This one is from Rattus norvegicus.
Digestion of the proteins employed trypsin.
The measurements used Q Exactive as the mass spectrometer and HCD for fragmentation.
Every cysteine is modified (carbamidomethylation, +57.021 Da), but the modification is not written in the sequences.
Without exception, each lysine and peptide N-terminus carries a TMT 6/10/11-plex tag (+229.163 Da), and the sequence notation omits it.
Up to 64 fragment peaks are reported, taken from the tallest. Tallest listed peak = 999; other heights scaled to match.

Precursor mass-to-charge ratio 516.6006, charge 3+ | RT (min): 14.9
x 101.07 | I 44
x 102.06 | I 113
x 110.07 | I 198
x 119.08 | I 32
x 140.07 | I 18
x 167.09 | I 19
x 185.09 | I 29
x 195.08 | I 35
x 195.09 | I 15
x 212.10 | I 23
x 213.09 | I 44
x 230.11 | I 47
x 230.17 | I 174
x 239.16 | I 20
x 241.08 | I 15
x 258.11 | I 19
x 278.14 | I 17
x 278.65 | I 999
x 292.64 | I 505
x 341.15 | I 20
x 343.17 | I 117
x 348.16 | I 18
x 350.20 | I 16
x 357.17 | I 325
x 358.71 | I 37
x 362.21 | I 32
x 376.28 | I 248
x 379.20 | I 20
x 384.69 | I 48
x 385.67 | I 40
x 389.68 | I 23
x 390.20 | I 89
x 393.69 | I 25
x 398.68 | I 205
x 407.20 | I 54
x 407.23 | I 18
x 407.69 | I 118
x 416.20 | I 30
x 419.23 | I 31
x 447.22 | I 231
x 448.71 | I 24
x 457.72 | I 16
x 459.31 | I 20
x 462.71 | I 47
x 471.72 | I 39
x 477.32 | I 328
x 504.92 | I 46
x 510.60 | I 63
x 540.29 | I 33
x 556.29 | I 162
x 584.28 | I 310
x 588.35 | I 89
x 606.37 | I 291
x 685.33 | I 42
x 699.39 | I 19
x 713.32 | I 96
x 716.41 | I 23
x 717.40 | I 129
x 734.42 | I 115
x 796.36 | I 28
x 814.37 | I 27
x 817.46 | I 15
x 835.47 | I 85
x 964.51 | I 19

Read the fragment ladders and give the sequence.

For precursor m/z 516.6006 and charge 3+: neutral mass 1546.780 Da.

The y series goes from the C-terminus, and its starting value is water plus a proton (19.018):
y1 376.28: +357.26 = K(+229.16)
y2 477.32: +101.04 = T
y3 606.37: +129.05 = E
y4 734.42: +128.05 = Q
y5 835.47: +101.05 = T
y6 964.51: +129.04 = E
Difference between MH+ and the last y ion: 583.28 = a gap (residues unknown)

b series (read from the N-terminus; start 1.007, a proton):
b1 390.20: +389.19 = C(+57.02) with the terminal +229.16
b2 447.22: +57.02 = G
b3 584.28: +137.06 = H
b4 713.32: +129.04 = E
b5 814.37: +101.05 = T

With a calculated mass of 1546.782 Da, CGHETQETK is the matched peptide.

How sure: near certain
Peak labels: 376.28 [y1 +K]; 477.32 [y2 +T]; 239.16 [y2++]; 606.37 [y3 +E]; 734.42 [y4 +Q]; 835.47 [y5 +T]; 964.51 [y6 +E]; 390.20 [b1 +C]; 447.22 [b2 +G]; 584.28 [b3 +H]; 292.64 [b3++]; 713.32 [b4 +E]; 357.17 [b4++]; 814.37 [b5 +T]; 407.69 [b5++]; 471.72 [b6++ +Q]; 459.31 [y2-H2O]; 588.35 [y3-H2O]; 716.41 [y4-H2O]; 717.40 [y4-NH3]; 358.71 [y4-H2O++]; 817.46 [y5-H2O]; 348.16 [b4-H2O++]; 796.36 [b5-H2O]; 398.68 [b5-H2O++]; 462.71 [b6-H2O++]; 362.21 [a1]; 419.23 [a2]; 556.29 [a3]; 685.33 [a4]; 510.60 [prec-H2O+++]; 167.09 [int GH-CO]; 195.09 [int GH]; 212.10 [int TQ-H2O]; 230.11 [int TQ]; 258.11 [int QE]; 101.07 [imm. Q]; 102.06 [imm. E]; 110.07 [imm. H]; 230.17 [whole tag]